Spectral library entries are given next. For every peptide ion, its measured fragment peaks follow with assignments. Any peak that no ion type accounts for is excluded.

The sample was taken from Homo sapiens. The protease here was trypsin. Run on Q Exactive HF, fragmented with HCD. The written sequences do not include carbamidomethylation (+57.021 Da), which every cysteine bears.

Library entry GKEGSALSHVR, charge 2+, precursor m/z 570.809
158.091  9.7 y1-17 | 169.096  11.8 b2-17 | 175.119  34.8 y1 | 186.124  77.1 b2
272.162  11.9 int SAL | 297.156  15.0 b3-18 | 315.166  17.2 b3 | 359.191  30.3 int SALS
411.246  10.3 y3 | 498.282  27.2 y4 | 542.306  23.9 y10^2+ | 561.799  28.6 precursor-18^2+
562.289  10.6 precursor-17^2+ | 611.357  19.8 y5 | 682.391  37.7 y6 | 769.439  16.7 y7
826.454  78.4 y8 | 937.486  14.9 y9-18 | 955.495  100.0 y9
Assignment confidence: near certain

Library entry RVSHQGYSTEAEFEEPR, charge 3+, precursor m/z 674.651
120.081  23.7 b2-17^2+ | 136.076  23.5 imm(Y) | 175.118  27.3 y1 | 272.171  90.9 y2
304.666  44.1 b5^2+ | 330.166  11.8 y5-18^2+ | 333.177  100.0 b6^2+ | 414.709  43.3 b7^2+
449.221  33.9 b8-18^2+ | 458.223  33.4 b8^2+ | 480.269  57.9 b4 | 499.746  31.8 b9-18^2+
530.258  27.4 y4 | 564.265  28.7 b10-18^2+ | 573.270  50.0 b10^2+ | 608.328  20.5 b5
608.788  36.6 b11^2+ | 665.341  26.3 b6 | 677.326  60.1 y5 | 806.367  40.7 y6
828.418  24.0 b7 | 877.404  80.9 y7 | 1006.447  40.3 y8 | 1107.498  29.0 y9
1194.530  38.8 y10 | 1357.580  12.0 y11 | 1414.597  14.7 y12
Assignment confidence: near certain

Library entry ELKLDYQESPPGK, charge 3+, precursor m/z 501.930
129.102  96.2 y1-18 | 130.086  20.5 y1-17 | 136.076  100.0 imm(Y) | 147.113  43.2 y1
204.135  10.6 y2 | 215.139  21.3 a2 | 225.123  9.8 b2-18 | 243.133  25.7 b2
301.187  44.0 y3 | 398.240  98.2 y4 | 468.246  10.9 y5-17 | 484.317  49.2 b4
485.271  37.1 y5 | 581.328  65.3 b5-18 | 593.790  17.4 b10-17^2+ | 596.301  13.3 y6-18
614.312  23.6 y6 | 725.349  21.7 y7-17 | 742.379  16.3 y7 | 744.391  16.9 b6-18
872.443  10.7 b7-18
Assignment confidence: near certain

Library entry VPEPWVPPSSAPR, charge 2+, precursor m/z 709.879
159.091  17.8 imm(W) | 169.133  32.1 a2 | 175.119  26.0 y1 | 197.129  44.4 b2
272.171  11.1 y2 | 326.171  37.6 b3 | 356.192  34.9 y7^2+ | 383.208  86.8 int PWV
547.293  57.5 y10^2+ | 581.308  24.0 a5 | 609.302  39.8 b5 | 614.328  16.5 y6
810.448  55.2 y8 | 996.526  18.2 y9 | 1093.581  100.0 y10 | 1222.617  31.7 y11
Assignment confidence: near certain